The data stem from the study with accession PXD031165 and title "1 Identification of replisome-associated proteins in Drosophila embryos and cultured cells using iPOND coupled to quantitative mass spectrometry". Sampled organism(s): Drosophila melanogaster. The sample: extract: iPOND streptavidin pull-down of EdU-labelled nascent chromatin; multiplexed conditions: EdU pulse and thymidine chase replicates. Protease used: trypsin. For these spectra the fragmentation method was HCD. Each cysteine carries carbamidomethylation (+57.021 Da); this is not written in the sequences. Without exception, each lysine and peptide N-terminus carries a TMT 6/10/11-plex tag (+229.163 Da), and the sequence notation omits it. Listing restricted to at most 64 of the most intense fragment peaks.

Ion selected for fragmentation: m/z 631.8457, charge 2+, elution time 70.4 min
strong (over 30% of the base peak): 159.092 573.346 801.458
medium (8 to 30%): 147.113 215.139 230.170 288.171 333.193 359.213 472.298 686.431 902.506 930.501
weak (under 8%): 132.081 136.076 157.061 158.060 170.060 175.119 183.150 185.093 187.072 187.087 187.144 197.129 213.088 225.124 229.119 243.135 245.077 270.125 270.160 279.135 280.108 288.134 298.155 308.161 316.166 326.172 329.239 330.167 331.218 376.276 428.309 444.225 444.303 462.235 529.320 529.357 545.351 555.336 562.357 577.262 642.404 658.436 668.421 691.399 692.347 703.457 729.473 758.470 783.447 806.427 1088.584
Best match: EILTDESAR, probability 0.85; or EITLDESAR, probability 0.10
Mods: only the fixed ones | Formula: C50[13C]4H92N13[15N]O20 | Calculated mass: 1261.6717 Da | Error: +4.1 ppm | Share of listed intensity explained: 51% | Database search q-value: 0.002 | Precursor neutral mass: 1261.677 Da | Peptide ends: one end was not made by the enzyme | Residues whose order the peaks leave open: L3-T4, S7-A8
Peak identities (top candidate):
- 175.119: y(1)
- 187.144: int LT-CO
- 197.129: int LT-H2O
- 215.139: int LT
- 230.170: cleaved tag
- 245.077: int DE
- 316.166: y(3)-NH3
- 330.167: int LTD
- 331.218: a(1)
- 333.193: y(3)
- 359.213: b(1)
- 444.225: y(4)-H2O
- 444.303: a(2)
- 462.235: y(4)
- 472.298: b(2)
- 577.262: y(5)
- 658.436: a(4)
- 668.421: b(4)-H2O
- 686.431: b(4)
- 783.447: b(5)-H2O
- 801.458: b(5)
- 902.506: a(6)
- 930.501: b(6)
- 1088.584: b(8)